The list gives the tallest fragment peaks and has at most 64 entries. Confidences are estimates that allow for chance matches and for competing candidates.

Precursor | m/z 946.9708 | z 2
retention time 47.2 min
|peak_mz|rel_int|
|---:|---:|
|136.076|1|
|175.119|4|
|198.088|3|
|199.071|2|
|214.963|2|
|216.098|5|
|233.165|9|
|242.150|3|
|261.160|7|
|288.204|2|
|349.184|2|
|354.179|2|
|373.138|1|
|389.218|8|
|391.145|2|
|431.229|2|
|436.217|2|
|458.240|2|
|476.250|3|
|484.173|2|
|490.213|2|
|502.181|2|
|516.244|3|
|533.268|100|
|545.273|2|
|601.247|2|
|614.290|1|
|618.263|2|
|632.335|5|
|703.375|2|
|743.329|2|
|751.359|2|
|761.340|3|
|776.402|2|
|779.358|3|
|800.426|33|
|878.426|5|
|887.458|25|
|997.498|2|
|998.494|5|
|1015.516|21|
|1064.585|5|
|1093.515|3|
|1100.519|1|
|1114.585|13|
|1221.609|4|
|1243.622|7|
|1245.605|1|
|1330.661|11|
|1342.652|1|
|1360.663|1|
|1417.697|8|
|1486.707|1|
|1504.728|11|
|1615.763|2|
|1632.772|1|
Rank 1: FLQSSSEVQSPAVPSSSR
How sure: 99%
Other contenders: n/a
Chemical formula: C80H129N23O30
Monoisotopic mass: 1891.9276 Da
Error: -0.3 ppm
Share of listed intensity explained: 90%
Species: Mus musculus
Stretches of unproven order: F1-L2
Ion assignments: 533.27 = y5, 800.43 = y8, 887.46 = y9, 1015.52 = y10, 1114.59 = y11, 1504.73 = y15, 1330.66 = y13, 233.17 = a2, 389.22 = b3, 1417.70 = y14, 261.16 = b2, 1243.62 = y12, 632.34 = y6, 998.49 = y10-NH3, 216.10 = int(QS), 878.43 = b8, 175.12 = y1, 1093.52 = b10, 779.36 = b7, 476.25 = b4, 242.15 = int(LQ), 516.24 = y5-NH3, 761.34 = b7-H2O, 198.09 = int(QS-H2O), 997.50 = y10-H2O, 545.27 = b5-H2O, 349.18 = y3, 436.22 = y4, 703.38 = y7, 1615.76 = y16-NH3, 458.24 = b4-H2O, 391.15 = int(SSSE), 751.36 = a7, 1360.66 = b13, 1632.77 = y16, 1342.65 = b13-H2O, 1486.71 = y15-H2O

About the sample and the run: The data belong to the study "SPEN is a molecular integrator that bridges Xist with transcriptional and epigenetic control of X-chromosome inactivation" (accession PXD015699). The sample derives from Mus musculus. Recorded for this sample: material: nuclear extract; extract: GFP-trap immunoprecipitate. Enzyme: trypsin. Peptides were fragmented with HCD and the spectra were recorded on Q Exactive HF-X.